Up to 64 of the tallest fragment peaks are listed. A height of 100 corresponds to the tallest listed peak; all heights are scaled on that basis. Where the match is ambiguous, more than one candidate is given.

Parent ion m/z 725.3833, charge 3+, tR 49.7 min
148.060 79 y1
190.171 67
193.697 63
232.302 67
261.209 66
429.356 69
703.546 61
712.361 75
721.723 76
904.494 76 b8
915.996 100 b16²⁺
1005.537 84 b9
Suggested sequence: GKYAEEILTLFLLSHDPVE
Probability: 60%
Competing matches: something else (confidence 40%)
Precursor neutral mass: 2173.128 Da

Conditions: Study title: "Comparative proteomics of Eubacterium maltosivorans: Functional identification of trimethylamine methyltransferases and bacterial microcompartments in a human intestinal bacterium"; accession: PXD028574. The biological material was derived from Eubacterium maltosivorans. The sample: material: cells; medium: basal medium with 2.5 g/L peptone and 2.5 g/L yeast extract; time: late exponential phase. The digestion used trypsin. These are HCD spectra acquired on Orbitrap Exploris 480.